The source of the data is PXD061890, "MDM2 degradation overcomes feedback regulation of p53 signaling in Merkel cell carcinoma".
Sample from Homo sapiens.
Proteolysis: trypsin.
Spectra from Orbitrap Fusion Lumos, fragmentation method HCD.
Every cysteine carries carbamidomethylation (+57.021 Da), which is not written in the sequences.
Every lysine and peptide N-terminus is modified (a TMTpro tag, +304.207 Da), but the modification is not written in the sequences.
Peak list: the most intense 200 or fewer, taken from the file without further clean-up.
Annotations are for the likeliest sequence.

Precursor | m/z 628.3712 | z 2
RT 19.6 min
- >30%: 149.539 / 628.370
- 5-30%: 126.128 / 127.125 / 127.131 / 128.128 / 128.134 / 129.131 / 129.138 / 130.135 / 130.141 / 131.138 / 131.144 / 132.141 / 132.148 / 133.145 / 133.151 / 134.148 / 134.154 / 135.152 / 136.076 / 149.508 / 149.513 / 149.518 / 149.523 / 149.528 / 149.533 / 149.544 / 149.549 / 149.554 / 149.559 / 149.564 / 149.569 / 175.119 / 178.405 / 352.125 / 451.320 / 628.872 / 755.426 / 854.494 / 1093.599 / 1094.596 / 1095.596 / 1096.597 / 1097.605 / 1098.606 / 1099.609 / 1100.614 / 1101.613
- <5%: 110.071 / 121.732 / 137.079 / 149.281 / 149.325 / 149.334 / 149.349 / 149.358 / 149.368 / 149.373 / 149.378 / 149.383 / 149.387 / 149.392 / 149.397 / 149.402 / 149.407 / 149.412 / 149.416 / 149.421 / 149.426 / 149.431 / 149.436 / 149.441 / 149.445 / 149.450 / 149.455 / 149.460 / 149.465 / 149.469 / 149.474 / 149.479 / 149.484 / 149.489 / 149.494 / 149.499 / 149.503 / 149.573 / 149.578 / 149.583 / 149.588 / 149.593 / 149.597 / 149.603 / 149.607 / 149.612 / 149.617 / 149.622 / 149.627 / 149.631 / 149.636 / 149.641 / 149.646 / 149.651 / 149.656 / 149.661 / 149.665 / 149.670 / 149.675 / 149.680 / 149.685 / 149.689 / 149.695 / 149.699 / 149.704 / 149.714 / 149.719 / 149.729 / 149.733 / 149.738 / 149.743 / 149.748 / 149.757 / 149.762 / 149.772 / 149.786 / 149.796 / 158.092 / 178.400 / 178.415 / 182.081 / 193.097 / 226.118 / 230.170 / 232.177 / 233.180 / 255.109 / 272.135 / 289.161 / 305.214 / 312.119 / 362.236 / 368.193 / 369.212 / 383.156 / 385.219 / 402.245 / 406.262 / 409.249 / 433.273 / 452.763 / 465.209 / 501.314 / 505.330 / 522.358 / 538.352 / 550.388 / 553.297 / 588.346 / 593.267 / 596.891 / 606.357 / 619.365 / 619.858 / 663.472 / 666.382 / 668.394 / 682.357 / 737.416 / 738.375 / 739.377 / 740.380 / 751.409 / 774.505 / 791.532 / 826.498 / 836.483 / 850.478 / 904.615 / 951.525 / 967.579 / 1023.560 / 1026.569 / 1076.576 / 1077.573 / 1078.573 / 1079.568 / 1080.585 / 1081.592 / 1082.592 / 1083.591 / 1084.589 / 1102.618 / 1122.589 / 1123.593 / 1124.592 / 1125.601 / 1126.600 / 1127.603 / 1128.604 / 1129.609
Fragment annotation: 175.119: y1+ +R, 289.161: y2+ +N, 402.245: y3+ +I, 501.314: y4+ +V, 588.346: y5+ +S, 751.409: y6+ +Y, 850.478: y7+ +V, 406.262: b1+ +T, 505.330: b2+ +V, 668.394: b3+ +Y, 755.426: b4+ +S, 854.494: b5+ +V, 967.579: b6+ +I, 158.092: y1-NH3+, 272.135: y2-NH3+, 385.219: y3-NH3+, 737.416: b4-H2O+, 836.483: b5-H2O+, 826.498: a5+, 619.365: precursor-H2O++, 619.858: precursor-NH3++, 628.370: precursor++, 136.076: imm(Y), 305.214: tag ion, 126.128: reporter, 127.125: reporter, 127.131: reporter, 128.128: reporter, 128.134: reporter, 129.131: reporter, 129.138: reporter, 130.135: reporter, 130.141: reporter, 131.138: reporter, 131.144: reporter, 132.141: reporter, 132.148: reporter, 133.145: reporter, 133.151: reporter, 134.148: reporter, 134.154: reporter, 135.152: reporter, 137.079: imm(Y) M+1, 628.872: precursor++ M+1
Hits:
#1 TVYSVINR | 90%
Elemental formula: C50[13C]7H95N13[15N]2O16
Error: +1.7 ppm
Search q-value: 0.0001
Protein's organism: Homo sapiens
Neutral mass: 1254.728 Da
Stretches of unproven order: none